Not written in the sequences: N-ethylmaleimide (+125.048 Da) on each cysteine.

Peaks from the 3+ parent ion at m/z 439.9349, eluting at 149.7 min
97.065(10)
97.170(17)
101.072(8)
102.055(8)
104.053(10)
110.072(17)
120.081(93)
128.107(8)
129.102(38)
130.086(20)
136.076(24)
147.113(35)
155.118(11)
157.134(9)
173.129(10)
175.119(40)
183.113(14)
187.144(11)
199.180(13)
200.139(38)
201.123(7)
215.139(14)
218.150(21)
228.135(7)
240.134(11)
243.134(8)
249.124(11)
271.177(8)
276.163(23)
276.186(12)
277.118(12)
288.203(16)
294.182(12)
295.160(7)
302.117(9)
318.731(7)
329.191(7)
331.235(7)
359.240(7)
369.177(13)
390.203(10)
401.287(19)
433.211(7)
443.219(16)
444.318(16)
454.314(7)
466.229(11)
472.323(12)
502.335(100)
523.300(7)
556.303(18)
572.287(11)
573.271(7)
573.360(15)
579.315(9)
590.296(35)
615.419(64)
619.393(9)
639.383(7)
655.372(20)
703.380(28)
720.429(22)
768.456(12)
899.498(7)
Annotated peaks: 175.119 is y1 +R; 288.203 is y2 +L; 401.287 is y3 +L; 502.335 is y4 +T; 615.419 is y5 +I; 590.296 is b5; 703.380 is b6 +L; 271.177 is y2-NH3; 572.287 is b5-H2O; 573.271 is b5-NH3; 639.383 is b6-CH4SO; 899.498 is b8-H2O; 104.053 is immonium M
Top candidate: KM[Oxidation]INSLITLLR, high, 99%
Elemental formula: C58H108N16O16S
Monoisotopic mass: 1316.7850 Da
Explained intensity: 31%
Bonds covered: 6 of 10
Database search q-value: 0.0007
Observed mass: 1316.783 Da

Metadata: In terms of species, the sample is from Drosophila melanogaster. Conditions of this sample: strain: S2R+; material: cells; genotype: control knockdown (lacZ dsRNA). Protein digestion was performed with trypsin. Mass spectrometer Q Exactive Plus, fragmentation HCD.